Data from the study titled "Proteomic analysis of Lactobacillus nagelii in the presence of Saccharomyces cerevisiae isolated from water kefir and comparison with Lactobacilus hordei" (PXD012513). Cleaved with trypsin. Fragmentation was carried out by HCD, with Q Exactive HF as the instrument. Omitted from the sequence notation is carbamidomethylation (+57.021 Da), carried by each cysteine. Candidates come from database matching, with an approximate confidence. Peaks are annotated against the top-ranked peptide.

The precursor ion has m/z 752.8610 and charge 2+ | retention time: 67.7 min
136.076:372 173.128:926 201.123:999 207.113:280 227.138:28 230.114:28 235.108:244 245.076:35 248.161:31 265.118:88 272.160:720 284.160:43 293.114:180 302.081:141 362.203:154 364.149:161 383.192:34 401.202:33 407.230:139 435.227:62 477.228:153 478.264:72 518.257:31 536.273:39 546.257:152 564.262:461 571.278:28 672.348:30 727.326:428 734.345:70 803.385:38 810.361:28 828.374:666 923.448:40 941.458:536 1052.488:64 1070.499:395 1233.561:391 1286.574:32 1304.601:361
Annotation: 248.161: y2+ +TK | 362.203: y3+ +N | 477.228: y4+ +D | 727.326: y6+ +YS | 828.374: y7+ +T | 1070.499: y9+ +EL | 1233.561: y10+ +Y | 1304.601: y11+ +A | 201.123: b2+ +SL | 272.160: b3+ +A | 435.227: b4+ +Y | 564.262: b5+ +E | 941.458: b8+ +LTY | 810.361: y7-H2O+ | 1052.488: y9-H2O+ | 546.257: b5-H2O+ | 923.448: b8-H2O+ | 173.128: a2+ | 407.230: a4+ | 536.273: a5+ | 207.113: AY-CO internal | 235.108: AY internal | 265.118: TY internal | 293.114: YE internal | 364.149: AYE internal | 136.076: immonium Y
Best candidate: SLAYELTYSDNTK
Estimated probability: 99%
Also possible: none close
Chemical formula: C66H101N15O25
Calculated monoisotopic mass: 1503.7093 Da
Mass error: -1.2 ppm
Matched intensity: 93%
Bonds covered: 10 of 12
Source protein: Phenylalanine--tRNA ligase beta subunit (pheT, A0A3Q8C9C8)
Protein positions: 763-775
Taxon: Liquorilactobacillus hordei
Precursor neutral mass: 1503.707 Da
Order taken from the database: S1-L2, T12-K13